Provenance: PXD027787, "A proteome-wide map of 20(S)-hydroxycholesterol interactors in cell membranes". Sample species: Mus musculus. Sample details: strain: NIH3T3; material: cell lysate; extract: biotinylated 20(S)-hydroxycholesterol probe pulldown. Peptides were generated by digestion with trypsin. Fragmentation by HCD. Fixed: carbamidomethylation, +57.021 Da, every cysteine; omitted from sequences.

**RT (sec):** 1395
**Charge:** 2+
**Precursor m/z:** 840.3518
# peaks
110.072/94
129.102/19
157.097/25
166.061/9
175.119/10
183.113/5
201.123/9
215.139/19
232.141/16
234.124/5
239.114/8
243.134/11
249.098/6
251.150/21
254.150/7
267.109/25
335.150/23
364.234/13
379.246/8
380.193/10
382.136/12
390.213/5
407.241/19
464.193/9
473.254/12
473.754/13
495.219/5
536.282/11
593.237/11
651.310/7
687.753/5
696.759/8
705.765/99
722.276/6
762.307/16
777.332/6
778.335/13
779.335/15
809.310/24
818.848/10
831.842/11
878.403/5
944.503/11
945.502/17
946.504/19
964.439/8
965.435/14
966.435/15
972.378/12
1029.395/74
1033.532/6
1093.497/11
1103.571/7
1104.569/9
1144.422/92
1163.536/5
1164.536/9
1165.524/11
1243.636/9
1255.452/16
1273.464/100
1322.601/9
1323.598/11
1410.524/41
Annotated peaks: 175.119 -> y1 +R | 335.150 -> y2 +C | 464.193 -> y3 +E | 593.237 -> y4 +E | 722.276 -> y5 +E | 809.310 -> y6 +S | 972.378 -> y7 +Y | 1029.395 -> y8 +G | 1144.422 -> y9 +D | 1273.464 -> y10 +E | 1410.524 -> y11 +H | 705.765 -> y11^2 | 762.307 -> y12^2 +I | 157.097 -> b1 +[+43.0058]-I | 407.241 -> b3 +IH | 536.282 -> b4 +E | 651.310 -> b5 +D | 1255.452 -> y10-18 | 696.759 -> y11-18^2 | 129.102 -> a1 | 379.246 -> a3 | 831.842 -> parent-17^2 | 239.114 -> int. HE-28 | 249.098 -> int. HE-18 | 251.150 -> int. IH | 267.109 -> int. HE | 380.193 -> int. IHE | 382.136 -> int. HED | 495.219 -> int. IHED | 110.072 -> imm H
Candidate sequences: {"[+43.0058]-IIHEDGYSEEECR": "probable"}
Mods: carbamylation on the N-terminus
Chemical formula: C68H102N20O28S
Calculated monoisotopic mass: 1678.6893 Da
Precursor mass error: -0.2 ppm
Bond coverage: 12 of 12
Taxon: Mus musculus